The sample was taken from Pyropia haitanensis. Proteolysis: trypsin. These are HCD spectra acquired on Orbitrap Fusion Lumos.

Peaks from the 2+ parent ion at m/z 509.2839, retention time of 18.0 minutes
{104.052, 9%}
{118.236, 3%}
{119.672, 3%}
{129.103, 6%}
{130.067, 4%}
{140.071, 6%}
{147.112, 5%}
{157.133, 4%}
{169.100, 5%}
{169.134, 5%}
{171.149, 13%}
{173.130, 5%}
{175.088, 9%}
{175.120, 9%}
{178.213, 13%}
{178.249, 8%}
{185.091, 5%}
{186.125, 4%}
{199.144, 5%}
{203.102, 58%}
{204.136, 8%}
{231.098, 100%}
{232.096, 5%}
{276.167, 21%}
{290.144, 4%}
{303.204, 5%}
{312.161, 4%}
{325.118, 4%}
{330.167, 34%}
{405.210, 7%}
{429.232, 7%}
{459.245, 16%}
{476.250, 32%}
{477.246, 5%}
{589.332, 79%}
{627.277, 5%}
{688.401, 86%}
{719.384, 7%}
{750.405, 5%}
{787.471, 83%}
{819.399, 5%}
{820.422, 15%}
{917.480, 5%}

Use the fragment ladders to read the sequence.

The uncharged mass of the precursor at m/z 509.2839 (2+) is 1016.553 Da.

y series read C-terminus first; origin at water plus a proton (19.018):
y1 175.120: +156.102 = R
y2 276.167: +101.047 = T
y3 405.210: +129.043 = E
y4 476.250: +71.040 = A
y5 589.332: +113.082 = L/I
y6 688.401: +99.069 = V
y7 787.471: +99.070 = V
Gap between the last y ion and the whole peptide (MH+): 230.09 = a gap that may be E + T, or M + V (this step gives no order)

The b ions, taken from the N-terminus, build up from a proton (1.007):
b2 231.098: +230.091 = a gap that may be E + T, or M + V (this step gives no order)
b3 330.167: +99.069 = V
b4 429.232: +99.065 = V

Partial sequence: [230.091 Da]VVLAETR. Leu and Ile weigh the same, so both are written L.

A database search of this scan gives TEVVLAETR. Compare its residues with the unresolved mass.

230.091: TE, 230.090 by calculation
The peptide's calculated mass is 1016.550 Da.

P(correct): 0.99
Fragment annotation: int. VV-28 = 171.15, y1 = 175.12, int. VV = 199.14, a2 = 203.10, b2 = 231.10, y2 = 276.17, b3 = 330.17, y3 = 405.21, b4 = 429.23, y4 = 476.25, y5 = 589.33, y6 = 688.40, y7 = 787.47